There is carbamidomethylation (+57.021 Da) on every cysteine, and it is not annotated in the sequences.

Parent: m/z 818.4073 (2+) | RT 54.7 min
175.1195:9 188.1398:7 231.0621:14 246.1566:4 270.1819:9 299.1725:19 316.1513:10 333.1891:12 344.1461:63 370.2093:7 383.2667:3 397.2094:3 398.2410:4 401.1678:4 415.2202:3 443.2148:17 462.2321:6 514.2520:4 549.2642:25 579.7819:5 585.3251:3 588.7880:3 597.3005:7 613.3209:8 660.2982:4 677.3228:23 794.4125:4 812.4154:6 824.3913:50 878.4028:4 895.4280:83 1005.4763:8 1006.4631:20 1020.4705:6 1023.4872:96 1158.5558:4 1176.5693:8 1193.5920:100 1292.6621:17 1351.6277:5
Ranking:
#1 DDLVK[Acetyl]QAFQSESAR, secure, 99%
Intensity explained: 94%
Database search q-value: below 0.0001
Protein: Putative proline--tRNA ligase YHR020W (YHR020W, P38708)
Position in protein: 71-84
Precursor neutral mass: 1634.800 Da
Order taken from the database: none
Ion assignments: 175.12: y1, 246.16: y2, 333.19: y3, 462.23: y4, 549.26: y5, 677.32: y6, 824.39: y7, 895.43: y8, 1023.49: y9, 1193.59: y10, 597.30: y10^2, 1292.66: y11, 231.06: b2, 344.15: b3, 443.21: b4, 613.32: b5, 812.42: b7, 660.30: y6-17, 878.40: y8-17, 1005.48: y9-18, 1006.46: y9-17, 1176.57: y10-17, 588.79: y10-17^2, 794.41: b7-18, 316.15: a3, 415.22: a4, 585.33: a5, 270.18: VK[Acetyl] internal, 299.17: K[Acetyl]Q internal, 370.21: K[Acetyl]QA internal, 383.27: LVK[Acetyl] internal, 398.24: VK[Acetyl]Q internal

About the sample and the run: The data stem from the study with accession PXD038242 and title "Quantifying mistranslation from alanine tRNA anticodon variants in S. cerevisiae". Sample: Saccharomyces cerevisiae. Sample conditions: material: cells; medium: medium lacking leucine and uracil. Peptides were generated by digestion with trypsin. Instrument used: Orbitrap Eclipse. Fragmentation used: HCD.